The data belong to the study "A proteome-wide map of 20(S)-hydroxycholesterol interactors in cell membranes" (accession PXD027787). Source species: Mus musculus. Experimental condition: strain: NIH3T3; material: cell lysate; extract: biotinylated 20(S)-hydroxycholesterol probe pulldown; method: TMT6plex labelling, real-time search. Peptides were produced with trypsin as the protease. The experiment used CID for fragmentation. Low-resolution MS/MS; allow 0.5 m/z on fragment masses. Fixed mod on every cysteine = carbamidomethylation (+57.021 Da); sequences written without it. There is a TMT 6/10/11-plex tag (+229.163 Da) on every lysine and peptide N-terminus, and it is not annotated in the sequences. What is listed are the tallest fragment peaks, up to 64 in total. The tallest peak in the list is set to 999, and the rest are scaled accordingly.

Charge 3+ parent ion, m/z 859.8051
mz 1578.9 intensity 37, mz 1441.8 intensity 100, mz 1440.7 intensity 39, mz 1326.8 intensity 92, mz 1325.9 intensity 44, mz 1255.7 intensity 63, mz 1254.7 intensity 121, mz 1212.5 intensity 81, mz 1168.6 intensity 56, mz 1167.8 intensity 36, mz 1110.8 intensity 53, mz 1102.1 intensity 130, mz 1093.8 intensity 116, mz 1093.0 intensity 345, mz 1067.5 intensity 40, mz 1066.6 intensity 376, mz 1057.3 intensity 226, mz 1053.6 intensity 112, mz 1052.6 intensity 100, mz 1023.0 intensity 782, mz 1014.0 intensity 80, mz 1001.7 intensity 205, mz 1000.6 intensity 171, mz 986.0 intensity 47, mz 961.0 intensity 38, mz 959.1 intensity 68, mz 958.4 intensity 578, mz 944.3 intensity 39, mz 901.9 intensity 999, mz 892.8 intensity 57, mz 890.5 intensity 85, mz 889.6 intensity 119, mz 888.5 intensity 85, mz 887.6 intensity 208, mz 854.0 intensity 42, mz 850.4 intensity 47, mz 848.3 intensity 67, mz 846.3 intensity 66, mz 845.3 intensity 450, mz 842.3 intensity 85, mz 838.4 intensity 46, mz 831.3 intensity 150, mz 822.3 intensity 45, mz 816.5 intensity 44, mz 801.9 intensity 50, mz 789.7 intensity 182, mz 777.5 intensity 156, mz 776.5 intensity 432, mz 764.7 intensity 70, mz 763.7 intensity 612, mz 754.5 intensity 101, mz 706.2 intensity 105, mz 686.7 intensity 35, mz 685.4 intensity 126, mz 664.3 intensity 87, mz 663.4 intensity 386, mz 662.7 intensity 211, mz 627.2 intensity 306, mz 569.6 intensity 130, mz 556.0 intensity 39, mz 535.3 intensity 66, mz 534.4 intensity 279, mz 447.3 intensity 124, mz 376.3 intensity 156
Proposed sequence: AGTLIMALHDASDYLLESAK (0.99)
Intensity explained: 71% | Backbone bonds with an ion: 16 of 19 | Measured neutral mass: 2576.393 Da | Order taken from the database: A1-G2, T3-I5
Fragment assignments:
* 376.3 = y1 +K
* 447.3 = y2 +A
* 534.4 = y3 +S
* 663.4 = y4 +E
* 776.5 = y5 +L
* 889.6 = y6 +L
* 1052.6 = y7 +Y
* 1167.8 = y8 +D
* 1254.7 = y9 +S
* 1440.7 = y11 +DA
* 789.7 = y12^2+ +H
* 1110.8 = y18^2+
* 685.4 = b5
* 816.5 = b6 +M
* 887.6 = b7 +A
* 1000.6 = b8 +L
* 569.6 = b9^2+ +H
* 627.2 = b10^2+ +D
* 662.7 = b11^2+ +A
* 706.2 = b12^2+ +S
* 763.7 = b13^2+ +D
* 845.3 = b14^2+ +Y
* 901.9 = b15^2+ +L
* 958.4 = b16^2+ +L
* 1023.0 = b17^2+ +E
* 754.5 = b13-H2O^2+
* 854.0 = precursor-H2O^3+
* 535.3 = y3 iso1
* 664.3 = y4 iso1
* 777.5 = y5 iso1
* 888.5 = b7 iso1
* 890.5 = y6 iso1
* 1255.7 = y9 iso1